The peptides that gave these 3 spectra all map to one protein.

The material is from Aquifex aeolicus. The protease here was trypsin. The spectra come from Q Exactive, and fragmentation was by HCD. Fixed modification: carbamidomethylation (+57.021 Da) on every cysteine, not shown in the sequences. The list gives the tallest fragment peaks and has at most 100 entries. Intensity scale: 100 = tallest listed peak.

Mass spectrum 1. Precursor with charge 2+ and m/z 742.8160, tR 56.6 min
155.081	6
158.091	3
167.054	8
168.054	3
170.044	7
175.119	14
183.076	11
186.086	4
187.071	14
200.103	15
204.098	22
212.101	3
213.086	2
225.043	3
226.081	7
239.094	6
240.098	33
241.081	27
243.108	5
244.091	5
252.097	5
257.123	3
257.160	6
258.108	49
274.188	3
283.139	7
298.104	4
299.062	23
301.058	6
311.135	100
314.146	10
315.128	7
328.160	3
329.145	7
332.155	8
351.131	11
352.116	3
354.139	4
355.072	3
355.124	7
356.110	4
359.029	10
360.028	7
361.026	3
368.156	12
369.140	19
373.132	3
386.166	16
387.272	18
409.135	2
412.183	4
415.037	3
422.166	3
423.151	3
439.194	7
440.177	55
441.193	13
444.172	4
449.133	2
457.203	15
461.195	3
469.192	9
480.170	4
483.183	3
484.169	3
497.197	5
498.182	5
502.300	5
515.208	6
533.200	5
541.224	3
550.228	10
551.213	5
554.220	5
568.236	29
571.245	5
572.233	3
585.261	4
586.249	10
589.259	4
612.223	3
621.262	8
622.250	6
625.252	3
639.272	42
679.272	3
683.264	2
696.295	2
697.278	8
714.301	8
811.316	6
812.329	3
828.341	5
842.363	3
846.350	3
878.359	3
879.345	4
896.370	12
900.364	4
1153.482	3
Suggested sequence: (pyro)-QAQEQAQEQEQNA
Probability correct: 99%
Assigned peaks: 155.081 = a2 | 183.076 = b2 | 186.086 = y2-18 | 187.071 = y2-17 | 200.103 = int. AQ | 204.098 = y2 | 240.098 = int. QE-18 | 243.108 = int. QN | 258.108 = int. QE | 283.139 = a3 | 311.135 = b3 | 314.146 = y3-18 | 315.128 = y3-17 | 328.160 = int. QAQ | 329.145 = int. AQE | 332.155 = y3 | 368.156 = int. QEQ-18 | 386.166 = int. QEQ | 412.183 = a4 | 422.166 = b4-18 | 423.151 = b4-17 | 440.177 = b4 | 444.172 = y4-17 | 457.203 = int. AQEQ | 461.195 = y4 | 515.208 = int. QEQE | 550.228 = b5-18 | 551.213 = b5-17 | 568.236 = b5 | 571.245 = y5-18 | 572.233 = y5-17 | 589.259 = y5 | 621.262 = b6-18 | 622.250 = b6-17 | 639.272 = b6 | 828.341 = y7-18 | 846.350 = y7 | 878.359 = b8-18 | 879.345 = b8-17 | 896.370 = b8 | 900.364 = y8-17 | 1153.482 = b10

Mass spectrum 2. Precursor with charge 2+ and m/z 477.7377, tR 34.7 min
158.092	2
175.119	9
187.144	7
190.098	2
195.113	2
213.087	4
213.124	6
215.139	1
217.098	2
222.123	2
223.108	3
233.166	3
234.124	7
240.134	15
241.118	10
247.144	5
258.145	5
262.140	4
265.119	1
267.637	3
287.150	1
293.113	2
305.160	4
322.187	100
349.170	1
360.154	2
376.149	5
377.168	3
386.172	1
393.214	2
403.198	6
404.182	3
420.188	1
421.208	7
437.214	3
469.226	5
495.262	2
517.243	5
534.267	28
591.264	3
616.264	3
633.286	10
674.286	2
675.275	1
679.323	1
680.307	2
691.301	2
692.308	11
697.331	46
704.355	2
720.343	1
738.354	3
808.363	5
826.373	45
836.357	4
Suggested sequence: KEYPDFR
Probability correct: 99%
Assigned peaks: 158.092 = y1-17 | 175.119 = y1 | 213.087 = int. PD | 240.134 = b2-18 | 241.118 = b2-17 | 258.145 = b2 | 265.119 = int. EY-28 | 267.637 = y4(2+) | 293.113 = int. EY | 305.160 = y2-17 | 322.187 = y2 | 349.170 = y5(2+) | 360.154 = int. PDF | 376.149 = int. YPD | 393.214 = a3 | 403.198 = b3-18 | 404.182 = b3-17 | 420.188 = y3-17 | 421.208 = b3 | 437.214 = y3 | 469.226 = parent-17(2+) | 517.243 = y4-17 | 534.267 = y4 | 616.264 = b5-17 | 633.286 = b5 | 679.323 = y5-18 | 680.307 = y5-17 | 697.331 = y5 | 808.363 = y6-18 | 826.373 = y6

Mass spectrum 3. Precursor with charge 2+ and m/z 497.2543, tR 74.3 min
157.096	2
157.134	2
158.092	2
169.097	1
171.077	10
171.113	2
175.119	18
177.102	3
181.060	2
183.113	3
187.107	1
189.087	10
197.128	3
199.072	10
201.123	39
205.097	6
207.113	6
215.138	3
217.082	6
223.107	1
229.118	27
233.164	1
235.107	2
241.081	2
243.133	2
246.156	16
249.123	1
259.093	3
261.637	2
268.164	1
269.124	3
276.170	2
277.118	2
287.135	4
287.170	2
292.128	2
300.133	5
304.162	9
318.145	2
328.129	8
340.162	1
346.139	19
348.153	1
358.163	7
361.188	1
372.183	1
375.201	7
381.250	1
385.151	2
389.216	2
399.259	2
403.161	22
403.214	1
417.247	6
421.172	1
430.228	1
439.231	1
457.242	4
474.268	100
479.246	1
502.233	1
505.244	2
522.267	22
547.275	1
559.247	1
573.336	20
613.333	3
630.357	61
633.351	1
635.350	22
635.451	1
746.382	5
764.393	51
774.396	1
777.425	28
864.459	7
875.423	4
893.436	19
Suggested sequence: ESFGVGIER
Probability correct: 99%
Assigned peaks: 157.096 = int. GV | 158.092 = y1-17 | 171.113 = int. GI | 175.119 = y1 | 177.102 = int. FG-28 | 189.087 = a2 | 199.072 = b2-18 | 205.097 = int. FG | 207.113 = int. SF-28 | 215.138 = int. IE-28 | 217.082 = b2 | 235.107 = int. SF | 243.133 = int. IE | 287.135 = y2-17 | 287.170 = y5(2+) | 292.128 = int. SFG | 304.162 = y2 | 346.139 = b3-18 | 361.188 = int. FGVG | 389.216 = y7(2+) | 403.161 = b4-18 | 417.247 = y3 | 421.172 = b4 | 457.242 = y4-17 | 474.268 = y4 | 502.233 = b5-18 | 559.247 = b6-18 | 573.336 = y5 | 613.333 = y6-17 | 630.357 = y6 | 777.425 = y7 | 864.459 = y8

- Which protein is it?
  Large ribosomal subunit protein bL19 (rplS, O67767).

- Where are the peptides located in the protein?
  KEYPDFR (17-23), ESFGVGIER (66-74), QAQEQAQEQEQNA (142-154).

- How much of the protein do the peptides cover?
  29/154 residues (19%).